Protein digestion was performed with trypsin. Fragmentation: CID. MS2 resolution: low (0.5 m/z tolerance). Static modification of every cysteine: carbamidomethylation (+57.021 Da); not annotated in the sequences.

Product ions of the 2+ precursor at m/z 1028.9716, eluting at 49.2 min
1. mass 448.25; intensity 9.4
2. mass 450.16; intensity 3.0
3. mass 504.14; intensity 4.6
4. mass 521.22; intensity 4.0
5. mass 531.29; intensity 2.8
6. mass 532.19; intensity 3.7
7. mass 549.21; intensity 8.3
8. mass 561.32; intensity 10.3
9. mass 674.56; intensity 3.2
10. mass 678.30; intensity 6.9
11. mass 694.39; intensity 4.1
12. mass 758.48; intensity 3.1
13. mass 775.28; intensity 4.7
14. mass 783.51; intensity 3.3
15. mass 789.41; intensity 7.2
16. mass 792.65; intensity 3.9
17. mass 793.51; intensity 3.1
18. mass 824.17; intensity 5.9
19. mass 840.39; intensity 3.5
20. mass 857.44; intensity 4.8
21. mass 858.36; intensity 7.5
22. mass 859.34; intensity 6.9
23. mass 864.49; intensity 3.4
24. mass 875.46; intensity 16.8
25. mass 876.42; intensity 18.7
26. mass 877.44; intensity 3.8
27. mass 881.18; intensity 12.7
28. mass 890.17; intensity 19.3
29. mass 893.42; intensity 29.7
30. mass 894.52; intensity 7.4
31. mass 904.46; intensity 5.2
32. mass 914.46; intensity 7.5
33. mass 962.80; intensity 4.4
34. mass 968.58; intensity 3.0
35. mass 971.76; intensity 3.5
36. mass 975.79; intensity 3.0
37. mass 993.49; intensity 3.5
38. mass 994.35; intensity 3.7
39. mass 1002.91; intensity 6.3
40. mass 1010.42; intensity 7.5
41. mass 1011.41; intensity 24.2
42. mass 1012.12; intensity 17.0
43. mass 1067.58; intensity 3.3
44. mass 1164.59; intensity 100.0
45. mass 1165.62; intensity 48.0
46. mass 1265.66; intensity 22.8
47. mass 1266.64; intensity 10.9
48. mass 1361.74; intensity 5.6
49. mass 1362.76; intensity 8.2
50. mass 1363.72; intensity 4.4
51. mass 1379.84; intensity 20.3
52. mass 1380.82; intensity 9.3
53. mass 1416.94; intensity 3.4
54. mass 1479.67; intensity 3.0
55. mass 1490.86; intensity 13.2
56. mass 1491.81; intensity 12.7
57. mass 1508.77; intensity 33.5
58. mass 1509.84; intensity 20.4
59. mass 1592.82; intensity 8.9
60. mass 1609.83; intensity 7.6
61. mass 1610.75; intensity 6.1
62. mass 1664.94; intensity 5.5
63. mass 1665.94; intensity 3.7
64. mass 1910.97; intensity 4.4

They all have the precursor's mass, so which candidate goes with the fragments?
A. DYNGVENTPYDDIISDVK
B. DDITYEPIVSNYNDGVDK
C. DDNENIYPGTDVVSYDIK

Candidate A. b and y ions matched: 20 for A, 4 for B and 5 for C.

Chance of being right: 99%
Peaks accounted for:
448.25	y4
561.32	y5
674.56	y6
789.41	y7
904.46	y8
1067.58	y9
1164.59	y10
1265.66	y11
1379.84	y12
1508.77	y13
1664.94	y15
890.17	y16^2
450.16	b4
549.21	b5
678.30	b6
893.42	b8
1609.83	b14
1910.97	b17
1361.74	y12-H2O
1362.76	y12-NH3
881.18	y16-H2O^2
531.29	b5-H2O
532.19	b5-NH3
775.28	b7-NH3
875.46	b8-H2O
876.42	b8-NH3
1479.67	b13-NH3
1592.82	b14-NH3
521.22	a5
877.44	b8-NH3 13C
894.52	b8 13C
1165.62	y10 13C
1266.64	y11 13C
1363.72	y12-NH3 13C
1380.82	y12 13C
1509.84	y13 13C
1610.75	b14 13C
1665.94	y15 13C